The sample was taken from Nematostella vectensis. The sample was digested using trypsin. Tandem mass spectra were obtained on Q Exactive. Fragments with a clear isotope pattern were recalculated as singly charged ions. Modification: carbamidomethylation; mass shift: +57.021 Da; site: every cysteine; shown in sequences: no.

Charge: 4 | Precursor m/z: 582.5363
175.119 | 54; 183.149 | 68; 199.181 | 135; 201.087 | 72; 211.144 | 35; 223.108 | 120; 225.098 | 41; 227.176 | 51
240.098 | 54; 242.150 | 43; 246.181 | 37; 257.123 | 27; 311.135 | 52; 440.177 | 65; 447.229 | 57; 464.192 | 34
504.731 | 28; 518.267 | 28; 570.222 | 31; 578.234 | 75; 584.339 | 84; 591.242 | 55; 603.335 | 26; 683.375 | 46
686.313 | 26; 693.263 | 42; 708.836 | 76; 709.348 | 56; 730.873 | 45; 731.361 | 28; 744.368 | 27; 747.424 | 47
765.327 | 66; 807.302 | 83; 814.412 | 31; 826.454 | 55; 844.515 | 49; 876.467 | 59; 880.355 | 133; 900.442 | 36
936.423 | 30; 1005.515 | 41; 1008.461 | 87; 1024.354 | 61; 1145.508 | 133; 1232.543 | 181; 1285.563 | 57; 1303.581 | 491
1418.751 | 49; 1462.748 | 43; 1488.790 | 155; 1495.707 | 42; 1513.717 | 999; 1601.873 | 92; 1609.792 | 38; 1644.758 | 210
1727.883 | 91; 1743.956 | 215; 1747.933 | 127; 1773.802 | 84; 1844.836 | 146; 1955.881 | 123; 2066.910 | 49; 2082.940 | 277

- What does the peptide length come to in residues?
  21 amino acid residues.

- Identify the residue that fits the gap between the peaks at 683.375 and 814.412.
  The residue mass of methionine (M) is 131.040, which matches the gap of 131.037.

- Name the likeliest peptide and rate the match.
  ILQQAEMPIASHKDCSAANSR
Probability correct: 0.99

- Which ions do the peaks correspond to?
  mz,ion
175.119,y1
183.149,internal-PI-CO
199.181,a2
201.087,internal-AE
211.144,internal-PI
225.098,internal-SH
227.176,b2
242.150,internal-LQ
257.123,internal-QQ
447.229,y4
504.731,y9(2+)
518.267,y5
683.375,b6
708.836,y13(2+)
765.327,y7
814.412,b7
880.355,y8
1008.461,y9
1145.508,y10
1232.543,y11
1285.563,y12-H2O
1303.581,y12
1495.707,y14-H2O
1513.717,y14
1644.758,y15
1773.802,y16
1844.836,y17
1955.881,y18-NH3
2082.940,y19-H2O

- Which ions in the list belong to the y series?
  y1, y4, y5, y7, y8, y9, y10, y11, y12, y13, y14, y15, y16 and y17.